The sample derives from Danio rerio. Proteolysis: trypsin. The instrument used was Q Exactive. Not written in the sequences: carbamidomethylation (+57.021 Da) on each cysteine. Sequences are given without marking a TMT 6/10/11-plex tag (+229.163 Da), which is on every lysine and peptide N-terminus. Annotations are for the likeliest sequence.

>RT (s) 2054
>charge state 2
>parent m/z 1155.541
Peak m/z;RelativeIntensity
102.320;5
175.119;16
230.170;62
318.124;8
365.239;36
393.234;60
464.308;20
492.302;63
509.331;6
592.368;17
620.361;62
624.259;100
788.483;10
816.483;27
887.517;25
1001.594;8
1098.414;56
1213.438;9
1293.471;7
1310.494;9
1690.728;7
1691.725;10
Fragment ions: 175.119 is y1 +R | 624.259 is y5 | 1098.414 is y10 | 1213.438 is y11 +N(deam) | 1310.494 is y12 +P | 1690.728 is y16 | 393.234 is b1 +Y | 492.302 is b2 +V | 620.361 is b3 +Q | 816.483 is b5 +PV | 887.517 is b6 +A | 318.124 is y2-NH3 | 1293.471 is y12-NH3 | 365.239 is a1 | 464.308 is a2 | 592.368 is a3 | 788.483 is a5 | 230.170 is intact tag | 1691.725 is y16 iso1
Candidate: YVQPVALPN(deam)GCAADGTMCR
Probability correct: 0.99
Modifications: deamidation on N9
Calculated monoisotopic mass: 2309.0805 Da
Backbone bonds with an ion: 10 of 18
Observed mass: 2309.067 Da
Order not fixed by the main ion series: P4-V5, G10-D14, G15-C18